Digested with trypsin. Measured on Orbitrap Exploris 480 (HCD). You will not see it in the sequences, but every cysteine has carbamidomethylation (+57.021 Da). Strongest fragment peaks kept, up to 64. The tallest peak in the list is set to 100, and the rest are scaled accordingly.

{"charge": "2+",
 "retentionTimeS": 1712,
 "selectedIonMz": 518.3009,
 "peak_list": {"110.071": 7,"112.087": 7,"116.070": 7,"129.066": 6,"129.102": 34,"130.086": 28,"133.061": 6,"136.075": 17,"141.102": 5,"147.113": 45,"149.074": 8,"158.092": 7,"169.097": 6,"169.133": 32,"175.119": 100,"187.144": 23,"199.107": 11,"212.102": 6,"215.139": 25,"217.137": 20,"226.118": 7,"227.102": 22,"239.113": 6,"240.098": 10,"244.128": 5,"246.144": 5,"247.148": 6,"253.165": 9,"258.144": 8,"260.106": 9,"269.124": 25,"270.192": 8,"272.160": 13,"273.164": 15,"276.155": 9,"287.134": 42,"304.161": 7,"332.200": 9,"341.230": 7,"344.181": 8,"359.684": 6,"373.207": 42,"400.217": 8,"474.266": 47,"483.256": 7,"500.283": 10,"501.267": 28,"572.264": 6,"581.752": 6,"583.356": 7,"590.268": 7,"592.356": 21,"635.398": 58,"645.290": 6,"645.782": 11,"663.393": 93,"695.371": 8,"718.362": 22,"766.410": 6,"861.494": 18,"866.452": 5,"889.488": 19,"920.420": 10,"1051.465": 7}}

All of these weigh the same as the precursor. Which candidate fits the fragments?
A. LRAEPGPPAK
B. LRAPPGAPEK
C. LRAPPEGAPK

Pick B, LRAPPGAPEK. The number of matched b and y ions is 6 for A, 12 for B and 7 for C.

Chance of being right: 0.99
Fragment ions:
| m/z | ion |
|---|---|
| 663.393 | b7 |
| 635.398 | a7 |
| 147.113 | y1 |
| 373.207 | y3 |
| 129.102 | y1-H2O |
| 501.267 | y5 |
| 130.086 | y1-NH3 |
| 592.356 | b6 |
| 889.488 | b9 |
| 861.494 | a9 |
| 253.165 | b2-NH3 |
| 276.155 | y2 |
| 332.200 | b7 2+ |
| 695.371 | y7 |
| 258.144 | y2-H2O |
| 270.192 | b2 |
| 226.118 | int PGA |
| 341.230 | b3 |
| 483.256 | y5-H2O |
| 112.087 | immonium R-NH3 |
| 766.410 | y8 |